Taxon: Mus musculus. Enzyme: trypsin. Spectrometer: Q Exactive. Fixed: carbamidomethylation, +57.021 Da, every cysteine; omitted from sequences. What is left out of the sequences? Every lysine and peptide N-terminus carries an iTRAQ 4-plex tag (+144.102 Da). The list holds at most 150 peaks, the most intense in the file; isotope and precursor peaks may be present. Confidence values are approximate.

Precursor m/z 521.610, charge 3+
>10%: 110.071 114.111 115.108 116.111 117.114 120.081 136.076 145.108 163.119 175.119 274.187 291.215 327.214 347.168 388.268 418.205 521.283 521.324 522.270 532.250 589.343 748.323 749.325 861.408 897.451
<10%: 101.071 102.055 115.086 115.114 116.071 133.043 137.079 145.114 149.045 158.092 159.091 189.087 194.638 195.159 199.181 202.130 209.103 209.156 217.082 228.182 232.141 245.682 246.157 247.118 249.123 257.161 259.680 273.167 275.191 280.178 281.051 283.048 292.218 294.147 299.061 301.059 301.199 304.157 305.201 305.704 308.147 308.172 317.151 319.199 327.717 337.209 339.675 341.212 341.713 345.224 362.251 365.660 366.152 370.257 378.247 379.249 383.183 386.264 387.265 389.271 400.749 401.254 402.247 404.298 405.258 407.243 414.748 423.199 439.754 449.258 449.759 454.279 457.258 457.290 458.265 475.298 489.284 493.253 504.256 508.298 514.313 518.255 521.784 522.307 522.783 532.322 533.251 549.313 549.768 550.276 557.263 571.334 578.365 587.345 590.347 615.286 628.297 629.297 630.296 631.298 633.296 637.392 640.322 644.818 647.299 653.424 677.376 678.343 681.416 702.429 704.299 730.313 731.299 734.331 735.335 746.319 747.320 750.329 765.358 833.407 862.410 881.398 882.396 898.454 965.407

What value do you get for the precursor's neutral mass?
Evaluating 3 × (m/z − 1.00728) gives 1561.808 Da.

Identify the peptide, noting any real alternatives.
SDANTDLIGGSPK
Conf.: 0.90

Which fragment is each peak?
114.111 → reporter ion
115.108 → reporter ion
115.114 → reporter ion
116.111 → reporter ion
117.114 → reporter ion
145.108 → whole tag
189.087 → int(TD-CO)
194.638 → y(2)²⁺
217.082 → int(TD)
232.141 → b(1)
274.187 → y(1)-NH3
275.191 → y(1)-NH3 iso1
291.215 → y(1)
292.218 → y(1) iso1
347.168 → b(2)
370.257 → y(2)-H2O
388.268 → y(2)
389.271 → y(2) iso1
418.205 → b(3)
457.258 → y(8)-NH3²⁺
457.290 → y(3)-H2O
475.298 → y(3)
504.256 → a(4)
514.313 → y(4)-H2O
532.250 → b(4)
532.322 → y(4)
533.251 → b(4) iso1
571.334 → y(5)-H2O
589.343 → y(5)
590.347 → y(5) iso1
615.286 → b(5)-H2O
633.296 → b(5)
702.429 → y(6)
730.313 → b(6)-H2O
731.299 → b(6)-NH3
748.323 → b(6)
749.325 → b(6) iso1
750.329 → b(6) iso2
833.407 → a(7)
861.408 → b(7)
862.410 → b(7) iso1

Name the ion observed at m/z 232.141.
The ion at m/z 232.141 is b(1), corresponding to the first residue (S), charge 1+.

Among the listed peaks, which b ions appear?
b1, b2, b3, b4, b5, b6 and b7.

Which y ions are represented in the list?
y1, y2, y3, y4, y5 and y6.